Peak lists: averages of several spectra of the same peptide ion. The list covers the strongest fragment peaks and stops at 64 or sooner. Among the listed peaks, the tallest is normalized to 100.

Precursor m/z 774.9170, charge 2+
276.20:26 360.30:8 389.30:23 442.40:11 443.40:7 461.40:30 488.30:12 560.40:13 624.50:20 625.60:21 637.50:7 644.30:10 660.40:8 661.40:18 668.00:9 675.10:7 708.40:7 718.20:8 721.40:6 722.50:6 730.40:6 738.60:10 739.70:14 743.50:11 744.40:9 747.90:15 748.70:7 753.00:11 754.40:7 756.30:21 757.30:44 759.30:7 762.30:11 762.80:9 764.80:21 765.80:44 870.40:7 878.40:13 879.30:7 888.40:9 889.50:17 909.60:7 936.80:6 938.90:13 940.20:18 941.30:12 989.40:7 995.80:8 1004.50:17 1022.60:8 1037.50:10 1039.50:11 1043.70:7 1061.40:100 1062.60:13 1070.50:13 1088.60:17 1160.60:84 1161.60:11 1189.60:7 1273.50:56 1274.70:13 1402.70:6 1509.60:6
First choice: FQIVGDDLTVTNVK, confident, 99%
Monoisotopic mass: 1547.8195 Da
Protein's organism: Schizosaccharomyces pombe
Order taken from the database: F1-Q2, D7-L8, N12-V13
Assigned peaks:
| m/z | ion |
|---|---|
| 360.30 | y3 +NVK |
| 461.40 | y4 +T |
| 560.40 | y5 +V |
| 661.40 | y6 +T |
| 889.50 | y8 +DL |
| 1004.50 | y9 +D |
| 1061.40 | y10 +G |
| 1160.60 | y11 +V |
| 1273.50 | y12 +I |
| 637.50 | y12(2+) |
| 276.20 | b2 +FQ |
| 389.30 | b3 +I |
| 488.30 | b4 +V |
| 660.40 | b6 +GD |
| 888.40 | b8 +DL |
| 989.40 | b9 +T |
| 1088.60 | b10 +V |
| 1189.60 | b11 +T |
| 1402.70 | b13 +NV |
| 644.30 | y6-NH3 |
| 757.30 | b7-H2O |
| 870.40 | b8-H2O |
| 1070.50 | b10-H2O |
| 765.80 | p-H2O(2+) |
| 1062.60 | y10 iso1 |
| 1161.60 | y11 iso1 |
| 1274.70 | y12 iso1 |

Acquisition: Sample source (organism): Schizosaccharomyces pombe. Fragmentation technique: CID. Fragment m/z values are accurate only to about 0.5.